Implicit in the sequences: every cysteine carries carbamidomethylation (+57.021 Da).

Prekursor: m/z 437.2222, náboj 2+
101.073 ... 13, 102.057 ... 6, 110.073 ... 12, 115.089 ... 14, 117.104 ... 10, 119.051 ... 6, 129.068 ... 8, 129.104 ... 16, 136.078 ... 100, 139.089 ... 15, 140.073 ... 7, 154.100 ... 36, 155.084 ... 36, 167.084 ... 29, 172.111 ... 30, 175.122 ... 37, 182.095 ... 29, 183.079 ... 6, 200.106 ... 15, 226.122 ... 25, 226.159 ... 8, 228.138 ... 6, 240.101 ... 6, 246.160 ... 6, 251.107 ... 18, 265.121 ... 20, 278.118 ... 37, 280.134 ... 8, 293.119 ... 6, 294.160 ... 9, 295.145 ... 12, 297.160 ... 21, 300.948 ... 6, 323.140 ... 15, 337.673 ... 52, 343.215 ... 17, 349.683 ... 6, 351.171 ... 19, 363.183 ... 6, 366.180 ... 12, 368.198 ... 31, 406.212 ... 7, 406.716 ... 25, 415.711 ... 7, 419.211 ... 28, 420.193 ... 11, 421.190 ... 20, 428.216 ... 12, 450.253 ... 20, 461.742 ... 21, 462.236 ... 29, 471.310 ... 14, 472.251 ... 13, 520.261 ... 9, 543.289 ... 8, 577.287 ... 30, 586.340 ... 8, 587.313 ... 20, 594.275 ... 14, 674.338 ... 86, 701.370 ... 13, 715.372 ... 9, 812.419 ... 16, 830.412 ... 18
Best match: QAPGVMDR
ID confidence: firm
PTMs: none
Elemental formula: C35H60N12O12S
Precursor error: +14.2 ppm
Matched intensity: 32%
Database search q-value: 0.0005
Protein match: ATP synthase subunit alpha (atpA, A0A1D2K0N9)
Position in protein: 132-139
Protein's organism: Brochothrix thermosphacta
Measured neutral mass: 872.430 Da
Stretches of unproven order: Q1-A2, M6-D7
Fragment assignments:
ion	m/z
a1	101.073
a2	172.111
y1	175.122
b2-H2O	182.095
b2-NH3	183.079
b2	200.106
int. APG	226.122
b3-NH3	280.134
b3	297.160
y6++	337.673
y3	421.190
p-H2O++	428.216
y4	520.261
y5	577.287
y6	674.338

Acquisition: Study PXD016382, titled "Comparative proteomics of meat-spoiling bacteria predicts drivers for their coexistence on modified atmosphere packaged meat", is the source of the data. The sample: material: bacterial cells; medium: meat simulation medium; time: exponential growth phase. Protein digestion was performed with trypsin. Instrument: Q Exactive HF-X (fragmentation by HCD).